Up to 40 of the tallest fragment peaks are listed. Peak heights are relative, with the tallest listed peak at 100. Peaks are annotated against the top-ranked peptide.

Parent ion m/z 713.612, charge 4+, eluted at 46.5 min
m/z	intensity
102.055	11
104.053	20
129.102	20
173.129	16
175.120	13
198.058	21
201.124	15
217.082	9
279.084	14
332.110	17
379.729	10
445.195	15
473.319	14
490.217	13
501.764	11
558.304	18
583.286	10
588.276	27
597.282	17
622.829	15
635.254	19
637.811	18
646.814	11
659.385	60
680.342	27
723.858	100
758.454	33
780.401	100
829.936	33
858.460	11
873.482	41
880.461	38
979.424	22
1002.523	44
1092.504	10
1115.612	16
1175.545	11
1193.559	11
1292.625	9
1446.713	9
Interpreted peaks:
  780.401 y14++
  723.858 y13++
  659.385 y6
  1002.523 y9
  873.482 y8
  880.461 y16++
  758.454 y7
  829.936 y15++
  588.276 b10-H2O++
  680.342 y12++
  979.424 b8
  104.053 imm. M
  635.254 b5
  637.811 b11-H2O++
  558.304 y10++
  332.110 int. SDE
  597.282 b10++
  173.129 int. TV-CO
  1115.612 y10
  201.124 int. TV
  445.195 int. LSDE
  622.829 y11++
  473.319 y4
  279.084 b2
  490.217 b8++
  175.120 y1
  646.814 b11++
  1193.559 b10
  1175.545 b10-H2O
  102.055 imm. E
  501.764 y9++
  1092.504 b9
  379.729 y7++
  1446.713 y13
  1292.625 b11
  217.082 int. SE
Candidate: M[Oxidation]MENLKSEITVLSDELEDVGEGLKR
How sure: 70%
Also possible: MM[Oxidation]ENLKSEITVLSDELEDVGEGLKR (25%)
The site of the modification is ambiguous.
From protein: Methyl-accepting chemotaxis protein (MMP0413, Q6M058)
Position in protein: 423-447
Neutral mass: 2850.419 Da

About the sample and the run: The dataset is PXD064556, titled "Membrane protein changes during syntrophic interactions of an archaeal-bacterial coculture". The study's record names Nitratidesulfovibrio vulgaris str. Hildenborough and Methanococcus maripaludis S2. Recorded for this sample: treatment: monoculture; material: whole cells; medium: CCMA medium, anaerobic, 37 °C; time: stationary phase. Digested with trypsin. Fragmentation was carried out by HCD, with Orbitrap Exploris 480 as the instrument.